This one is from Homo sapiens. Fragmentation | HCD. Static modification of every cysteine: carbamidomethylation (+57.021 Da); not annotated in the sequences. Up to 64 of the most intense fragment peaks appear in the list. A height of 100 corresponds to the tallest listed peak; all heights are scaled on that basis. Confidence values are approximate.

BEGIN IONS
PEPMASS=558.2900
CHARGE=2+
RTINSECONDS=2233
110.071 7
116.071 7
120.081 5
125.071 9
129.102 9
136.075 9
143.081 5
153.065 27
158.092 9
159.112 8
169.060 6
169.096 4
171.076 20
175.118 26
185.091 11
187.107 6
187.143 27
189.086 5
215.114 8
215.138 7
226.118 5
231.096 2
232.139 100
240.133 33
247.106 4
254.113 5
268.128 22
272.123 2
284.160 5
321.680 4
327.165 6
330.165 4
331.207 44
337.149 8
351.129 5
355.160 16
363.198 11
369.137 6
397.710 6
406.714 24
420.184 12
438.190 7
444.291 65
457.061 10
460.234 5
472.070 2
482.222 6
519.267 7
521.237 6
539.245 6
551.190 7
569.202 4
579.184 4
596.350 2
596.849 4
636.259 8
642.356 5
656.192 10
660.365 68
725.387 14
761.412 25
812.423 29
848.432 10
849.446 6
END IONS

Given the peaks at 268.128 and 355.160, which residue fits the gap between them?
gap=87.032; residue=serine (S); residue mass=87.032

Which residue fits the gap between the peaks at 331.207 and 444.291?
The interval measures 113.084 and matches leucine or isoleucine (L/I), residue mass 113.084.

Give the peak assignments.
175.118 is y1 +R, 232.139 is y2 +G, 331.207 is y3 +V, 444.291 is y4 +L, 660.365 is y6 +TD, 761.412 is y7 +T, 169.060 is b2 +[Gln->pyro-Glu]-QG, 268.128 is b3 +V, 355.160 is b4 +S, 158.092 is y1-NH3, 215.114 is y2-NH3, 642.356 is y6-H2O, 321.680 is y6-H2O++, 337.149 is b4-H2O, 539.245 is b6-H2O, 240.133 is a3, 327.165 is a4, 159.112 is int. VS-CO, 169.096 is int. VS-H2O, 171.076 is int. ST-H2O, 187.107 is int. VS, 189.086 is int. ST, 330.165 is int. TDL

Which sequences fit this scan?
[Gln->pyro-Glu]-QGVSTTDLVGR, 90%

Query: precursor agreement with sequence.
A theoretical m/z of 558.2882 puts the error at +3.2 ppm.

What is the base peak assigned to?
m/z 232.139 corresponds to y2, i.e. the last 2 residues (GR), charge 1+.

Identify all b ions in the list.
b2, b3 and b4.

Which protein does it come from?
Ethanolamine-phosphate cytidylyltransferase (PCYT2, Q99447), residues 142 to 152.